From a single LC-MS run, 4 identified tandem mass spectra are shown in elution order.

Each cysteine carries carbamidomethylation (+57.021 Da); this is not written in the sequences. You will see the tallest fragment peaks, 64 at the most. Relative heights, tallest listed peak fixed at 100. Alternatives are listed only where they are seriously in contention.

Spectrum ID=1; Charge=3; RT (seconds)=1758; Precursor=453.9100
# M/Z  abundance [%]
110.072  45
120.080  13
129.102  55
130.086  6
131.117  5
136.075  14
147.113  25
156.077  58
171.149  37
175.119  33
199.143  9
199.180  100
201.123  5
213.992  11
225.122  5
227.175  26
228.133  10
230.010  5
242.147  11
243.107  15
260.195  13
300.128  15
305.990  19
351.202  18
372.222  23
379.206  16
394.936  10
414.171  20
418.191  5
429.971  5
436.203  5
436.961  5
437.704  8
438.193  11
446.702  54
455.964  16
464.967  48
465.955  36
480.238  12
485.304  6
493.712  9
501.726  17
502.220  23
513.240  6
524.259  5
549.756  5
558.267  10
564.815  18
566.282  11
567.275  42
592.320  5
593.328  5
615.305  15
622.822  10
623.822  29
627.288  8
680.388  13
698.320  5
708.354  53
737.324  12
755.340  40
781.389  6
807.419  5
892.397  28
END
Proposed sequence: LLLQHGANVNGSH
P(correct): 99%
Competing matches: none
Precursor error: +2.0 ppm
Peak labels: 156.077 is y(1) +H, 243.107 is y(2) +S, 300.128 is y(3) +G, 414.171 is y(4) +N, 513.240 is y(5) +V, 627.288 is y(6) +N, 698.320 is y(7) +A, 755.340 is y(8) +G, 892.397 is y(9) +H, 446.702 is y(9) 2+, 567.275 is y(11) 2+ +LQ, 623.822 is y(12) 2+ +L, 227.175 is b(2) +LL, 737.324 is y(8)-H2O, 437.704 is y(9)-H2O 2+, 438.193 is y(9)-NH3 2+, 501.726 is y(10)-H2O 2+, 502.220 is y(10)-NH3 2+, 558.267 is y(11)-H2O 2+, 615.305 is y(12)-NH3 2+, 199.180 is a(2), 242.147 is internal-LQ, 379.206 is internal-LQH, 110.072 is immonium H

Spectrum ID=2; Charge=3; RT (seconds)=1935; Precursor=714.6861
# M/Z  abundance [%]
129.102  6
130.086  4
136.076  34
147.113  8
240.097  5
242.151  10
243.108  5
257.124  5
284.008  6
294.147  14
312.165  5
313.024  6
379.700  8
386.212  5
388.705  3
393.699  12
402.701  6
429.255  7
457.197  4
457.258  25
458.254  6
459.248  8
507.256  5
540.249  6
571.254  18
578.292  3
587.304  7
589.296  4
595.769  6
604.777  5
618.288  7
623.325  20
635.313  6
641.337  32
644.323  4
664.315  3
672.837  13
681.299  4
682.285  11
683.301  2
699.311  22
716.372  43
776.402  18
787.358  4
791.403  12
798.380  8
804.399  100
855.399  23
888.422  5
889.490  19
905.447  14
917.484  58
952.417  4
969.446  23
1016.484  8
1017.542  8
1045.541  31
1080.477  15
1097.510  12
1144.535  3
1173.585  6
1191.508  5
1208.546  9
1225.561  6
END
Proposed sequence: RTQAPSYLQQNGVQNYM(+15.99)K
P(correct): 99%
Competing matches: none
Precursor error: +1.9 ppm
Peak labels: 147.113 is y(1) +K, 294.147 is y(2) +M(+15.99), 571.254 is y(4) +NY, 699.311 is y(5) +Q, 798.380 is y(6) +V, 855.399 is y(7) +G, 969.446 is y(8) +N, 1097.510 is y(9) +Q, 1225.561 is y(10) +Q, 386.212 is b(3) +RTQ, 457.258 is b(4) +A, 641.337 is b(6) +PS, 804.399 is b(7) +Y, 402.701 is b(7) 2+, 917.484 is b(8) +L, 459.248 is b(8) 2+, 1045.541 is b(9) +Q, 1173.585 is b(10) +Q, 587.304 is b(10) 2+, 644.323 is b(11) 2+ +N, 672.837 is b(12) 2+ +G, 129.102 is y(1)-H2O, 130.086 is y(1)-NH3, 507.256 is y(4)-CH4SO, 682.285 is y(5)-NH3, 791.403 is y(7)-CH4SO, 905.447 is y(8)-CH4SO, 952.417 is y(8)-NH3, 1080.477 is y(9)-NH3, 1208.546 is y(10)-NH3, 604.777 is y(10)-NH3 2+, 623.325 is b(6)-H2O, 312.165 is b(6)-H2O 2+, 393.699 is b(7)-H2O 2+, 578.292 is b(10)-H2O 2+, 635.313 is b(11)-H2O 2+, 664.315 is b(12)-NH3 2+, 429.255 is a(4), 776.402 is a(7), 889.490 is a(8), 1017.542 is a(9), 242.151 is internal-LQ, 243.108 is internal-QN, 257.124 is internal-QQ, 589.296 is internal-PSYLQ, 136.076 is immonium Y

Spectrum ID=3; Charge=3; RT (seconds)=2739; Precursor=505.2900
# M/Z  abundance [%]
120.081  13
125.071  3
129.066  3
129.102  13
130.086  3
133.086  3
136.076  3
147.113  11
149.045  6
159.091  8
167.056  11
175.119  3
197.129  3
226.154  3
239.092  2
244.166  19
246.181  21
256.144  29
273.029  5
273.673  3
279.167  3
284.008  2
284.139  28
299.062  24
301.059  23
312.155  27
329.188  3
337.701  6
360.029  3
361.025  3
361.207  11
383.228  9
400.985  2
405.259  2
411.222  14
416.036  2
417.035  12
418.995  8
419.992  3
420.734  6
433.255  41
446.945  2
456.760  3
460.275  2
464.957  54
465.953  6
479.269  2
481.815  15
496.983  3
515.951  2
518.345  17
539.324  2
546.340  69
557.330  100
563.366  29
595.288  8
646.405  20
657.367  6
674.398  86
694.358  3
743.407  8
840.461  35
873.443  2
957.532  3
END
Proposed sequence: RLYLQPWPVDVK
P(correct): 99%
Competing matches: none
Precursor error: +1.9 ppm
Peak labels: 147.113 is y(1) +K, 246.181 is y(2) +V, 361.207 is y(3) +D, 460.275 is y(4) +V, 557.330 is y(5) +P, 279.167 is y(5) 2+, 743.407 is y(6) +W, 840.461 is y(7) +P, 420.734 is y(7) 2+, 433.255 is b(3) +RLY, 546.340 is b(4) +L, 273.673 is b(4) 2+, 674.398 is b(5) +Q, 337.701 is b(5) 2+, 957.532 is b(7) +PW, 479.269 is b(7) 2+, 129.102 is y(1)-H2O, 130.086 is y(1)-NH3, 539.324 is y(5)-H2O, 657.367 is b(5)-NH3, 329.188 is b(5)-NH3 2+, 405.259 is a(3), 518.345 is a(4), 646.405 is a(5), 197.129 is internal-PV, 256.144 is internal-PW-CO, 284.139 is internal-PW, 312.155 is internal-PVD, 411.222 is internal-PVDV, 595.288 is internal-PWPVD, 694.358 is internal-PWPVDV, 136.076 is immonium Y, 159.091 is immonium W

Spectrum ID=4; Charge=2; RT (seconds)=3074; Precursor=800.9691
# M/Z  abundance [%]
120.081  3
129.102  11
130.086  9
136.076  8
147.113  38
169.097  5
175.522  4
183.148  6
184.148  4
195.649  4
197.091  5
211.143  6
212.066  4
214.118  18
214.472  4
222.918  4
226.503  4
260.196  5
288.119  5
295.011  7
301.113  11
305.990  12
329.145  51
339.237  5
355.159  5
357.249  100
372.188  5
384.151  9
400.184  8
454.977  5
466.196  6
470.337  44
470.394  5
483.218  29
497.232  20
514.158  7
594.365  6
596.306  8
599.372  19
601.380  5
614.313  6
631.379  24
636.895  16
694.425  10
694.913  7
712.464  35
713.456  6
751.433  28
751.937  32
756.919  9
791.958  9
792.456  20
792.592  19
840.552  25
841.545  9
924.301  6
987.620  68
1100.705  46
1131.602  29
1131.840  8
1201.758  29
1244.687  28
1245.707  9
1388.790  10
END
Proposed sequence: VNDATIFKLELPLK
P(correct): 99%
Competing matches: none
Precursor error: +0.0 ppm
Peak labels: 147.113 is y(1) +K, 260.196 is y(2) +L, 357.249 is y(3) +P, 470.337 is y(4) +L, 599.372 is y(5) +E, 712.464 is y(6) +L, 840.552 is y(7) +K, 987.620 is y(8) +F, 1100.705 is y(9) +I, 1201.758 is y(10) +T, 601.380 is y(10) 2+, 636.895 is y(11) 2+ +A, 751.433 is y(13) 2+ +ND, 214.118 is b(2) +VN, 329.145 is b(3) +D, 400.184 is b(4) +A, 614.313 is b(6) +TI, 1131.602 is b(10), 1244.687 is b(11) +L, 129.102 is y(1)-H2O, 130.086 is y(1)-NH3, 339.237 is y(3)-H2O, 197.091 is b(2)-NH3, 483.218 is b(5)-H2O, 596.306 is b(6)-H2O, 372.188 is a(4), 791.958 is precursor-H2O 2+, 792.456 is precursor-NH3 2+, 183.148 is internal-LP-CO, 211.143 is internal-LP, 288.119 is internal-DAT, 301.113 is internal-NDA, 120.081 is immonium F, 751.937 is y(13) 2+ isotope

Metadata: Derived from Homo sapiens. Fragmentation type: HCD.